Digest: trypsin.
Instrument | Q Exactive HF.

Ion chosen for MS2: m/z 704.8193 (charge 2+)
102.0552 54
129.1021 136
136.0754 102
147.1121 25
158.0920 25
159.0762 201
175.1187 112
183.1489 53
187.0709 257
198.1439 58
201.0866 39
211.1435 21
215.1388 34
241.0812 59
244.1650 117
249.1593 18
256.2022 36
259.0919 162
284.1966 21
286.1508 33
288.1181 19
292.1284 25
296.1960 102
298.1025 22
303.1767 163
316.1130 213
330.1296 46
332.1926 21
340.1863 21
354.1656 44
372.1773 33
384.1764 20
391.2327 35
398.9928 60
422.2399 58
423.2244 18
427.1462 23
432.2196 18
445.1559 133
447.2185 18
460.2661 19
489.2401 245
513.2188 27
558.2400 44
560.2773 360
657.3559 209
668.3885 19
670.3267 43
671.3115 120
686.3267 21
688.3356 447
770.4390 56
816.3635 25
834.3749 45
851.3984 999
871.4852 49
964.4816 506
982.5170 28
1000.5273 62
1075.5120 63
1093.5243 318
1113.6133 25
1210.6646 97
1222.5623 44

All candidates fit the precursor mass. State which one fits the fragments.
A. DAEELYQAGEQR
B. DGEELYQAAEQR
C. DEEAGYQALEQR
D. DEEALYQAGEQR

Candidate A, DAEELYQAGEQR. Matched b and y ions stand at 14 for A, 3 for B, 5 for C and 10 for D.

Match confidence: 0.99
Labelled peaks: 851.40 y7 | 964.48 y8 | 688.34 y6 | 560.28 y5 | 1093.52 y9 | 187.07 b2 | 489.24 y4 | 316.11 b3 | 159.08 a2 | 303.18 y2 | 259.09 internal EE | 445.16 b4 | 671.31 y6-17 | 175.12 y1 | 136.08 immonium Y | 1075.51 y9-18 | 241.08 internal EE-18 | 102.06 immonium E | 330.13 internal AEE | 834.37 y7-17 | 354.17 internal EEL-18 | 558.24 b5 | 1222.56 y10 | 670.33 y6-18 | 201.09 internal AE | 286.15 y2-17 | 372.18 internal EEL | 158.09 y1-17 | 292.13 internal YQ | 427.15 b4-18 | 298.10 b3-18 | 288.12 a3 | 432.22 y3
Likely also present: AKPLETLPIDQGK [z=2] - 147.11 y1 | 332.19 y3 | 447.22 y4 | 657.36 y6 | 770.44 y7 | 871.49 y8 | 1000.53 y9 | 1113.61 y10 | 1210.66 y11